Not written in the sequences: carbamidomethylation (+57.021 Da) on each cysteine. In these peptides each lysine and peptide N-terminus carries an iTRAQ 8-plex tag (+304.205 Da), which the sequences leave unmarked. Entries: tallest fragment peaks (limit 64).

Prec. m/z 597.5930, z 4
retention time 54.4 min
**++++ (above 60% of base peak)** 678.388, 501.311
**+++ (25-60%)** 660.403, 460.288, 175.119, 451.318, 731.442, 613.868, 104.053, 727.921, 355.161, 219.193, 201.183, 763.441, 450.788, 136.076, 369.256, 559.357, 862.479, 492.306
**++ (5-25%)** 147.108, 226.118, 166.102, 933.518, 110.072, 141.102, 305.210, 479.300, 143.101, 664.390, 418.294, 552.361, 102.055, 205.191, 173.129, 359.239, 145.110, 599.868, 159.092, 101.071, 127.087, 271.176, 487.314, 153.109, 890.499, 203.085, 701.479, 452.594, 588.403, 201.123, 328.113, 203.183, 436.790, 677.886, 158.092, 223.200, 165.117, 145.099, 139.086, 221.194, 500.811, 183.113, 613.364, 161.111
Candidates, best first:
- KYTPQEVAMATVTALR | near certain
Modifications: only the fixed ones; Precursor error: -3.1 ppm; Share of listed intensity explained: 61%; Bonds covered: 13 of 15; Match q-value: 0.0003; Protein: Fructose-bisphosphate aldolase (A0A161BXA8); Organism: Ctenopharyngodon idella; Stretches of unproven order: P4-Q5, A14-L15
Fragment annotation:
- 101.071: immonium Q
- 102.055: immonium E
- 104.053: immonium M
- 136.076: immonium Y
- 158.092: y1-NH3
- 173.129: TV-CO internal
- 175.119: y1
- 183.113: TV-H2O internal
- 201.123: TV internal
- 203.085: AM internal
- 226.118: PQ internal
- 271.176: y2-NH3
- 305.210: whole tag
- 355.161: PQE internal
- 359.239: y3
- 369.256: b1^2+
- 450.788: b2^2+
- 460.288: y4
- 492.306: b3-H2O^2+
- 501.311: b3^2+
- 559.357: y5
- 613.868: b5^2+
- 660.403: y6
- 678.388: b6^2+
- 727.921: b7^2+
- 731.442: y7
- 763.441: b8^2+
- 862.479: y8
- 933.518: y9

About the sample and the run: Protein digestion was performed with trypsin. Acquisition instrument: Q Exactive.